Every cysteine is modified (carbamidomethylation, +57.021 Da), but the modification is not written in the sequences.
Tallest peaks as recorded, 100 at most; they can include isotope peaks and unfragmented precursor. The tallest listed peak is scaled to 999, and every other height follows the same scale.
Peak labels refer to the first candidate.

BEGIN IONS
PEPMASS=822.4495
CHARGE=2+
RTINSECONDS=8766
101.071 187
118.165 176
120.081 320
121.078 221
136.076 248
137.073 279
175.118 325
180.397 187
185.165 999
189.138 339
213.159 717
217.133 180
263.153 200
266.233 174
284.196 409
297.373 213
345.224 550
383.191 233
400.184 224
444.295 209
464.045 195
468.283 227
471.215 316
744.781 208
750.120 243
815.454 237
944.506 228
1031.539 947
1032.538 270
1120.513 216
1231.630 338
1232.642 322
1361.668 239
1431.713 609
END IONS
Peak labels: 185.165 a2 | 1031.539 y9 | 213.159 b2 | 1431.713 y13 | 345.224 y3 | 284.196 b3 | 1231.630 y11 | 175.118 y1 | 1232.642 y11 13C | 1032.538 y9 13C | 815.454 y7 | 944.506 y8 | 444.295 y4
Peptide: VIAESLSEEEIVGLR
Confidence: 99%
Modifications: none; Elemental formula: C71H122N18O26; Calculated monoisotopic mass: 1642.8778 Da; Mass error: +4.1 ppm; Share of listed intensity explained: 56%; Bonds covered: 9 of 14; Order taken from the database: V1-I2, S5-L6, E9-I11, G13-L14

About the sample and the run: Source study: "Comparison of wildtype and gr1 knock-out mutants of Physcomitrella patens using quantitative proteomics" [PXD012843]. Organism(s): Physcomitrium patens. The study asks how loss of the plastid/mitochondrial glutathione reductase GR1 affects the moss proteome and redox balance. Wild-type background (redox sensor line) and gr1 knockout protonema were metabolically labelled with 15N and mixed, under low light or after 1 h of high light, with one label swap per light condition. Conditions of this sample: material: protonema; treatment: low light; mixed genotypes: wild type background (plastid roGFP2 sensor line) and gr1 knockout. Peptides were produced with trypsin as the protease. Recorded with HCD fragmentation (instrument: Q Exactive).